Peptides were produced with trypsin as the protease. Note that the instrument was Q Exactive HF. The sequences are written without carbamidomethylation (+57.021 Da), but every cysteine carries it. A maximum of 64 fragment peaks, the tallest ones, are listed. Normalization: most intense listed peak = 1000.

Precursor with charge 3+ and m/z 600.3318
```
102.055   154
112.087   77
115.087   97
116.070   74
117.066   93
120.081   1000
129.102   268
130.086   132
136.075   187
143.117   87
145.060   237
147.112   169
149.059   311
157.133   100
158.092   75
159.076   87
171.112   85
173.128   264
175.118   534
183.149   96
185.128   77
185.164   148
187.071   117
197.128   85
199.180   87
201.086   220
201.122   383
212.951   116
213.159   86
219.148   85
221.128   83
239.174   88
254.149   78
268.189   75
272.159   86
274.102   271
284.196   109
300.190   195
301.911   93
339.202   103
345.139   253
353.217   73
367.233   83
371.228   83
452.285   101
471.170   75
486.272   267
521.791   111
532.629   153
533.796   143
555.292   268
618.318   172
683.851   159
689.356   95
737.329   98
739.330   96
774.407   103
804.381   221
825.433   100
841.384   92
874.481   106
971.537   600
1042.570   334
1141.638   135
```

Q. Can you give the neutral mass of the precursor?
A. 1797.974 Da, found by subtracting 1.00728 from the m/z and multiplying the difference by 3.

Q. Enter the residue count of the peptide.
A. 17 residues.

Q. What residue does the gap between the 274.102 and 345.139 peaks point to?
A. Gap: 71.037 | Match: alanine (A) | Residue mass: 71.037

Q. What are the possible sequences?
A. SGEAISLVAPDEEKLLK (prob. 99%)

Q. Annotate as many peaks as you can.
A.
102.055	imm. E
117.066	a2
129.102	y1-H2O
130.086	y1-NH3
145.060	b2
147.112	y1
254.149	AIS-H2O internal
272.159	AIS internal
274.102	b3
284.196	LVA internal
300.190	SLV internal
345.139	b4
371.228	y6-H2O++
471.170	PDEE internal
486.272	y8++
521.791	y9++
874.481	y7
971.537	y8
1042.570	y9
1141.638	y10

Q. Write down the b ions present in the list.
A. b2, b3 and b4.

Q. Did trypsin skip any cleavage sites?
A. The enzyme failed to cut after K14, giving a count of 1.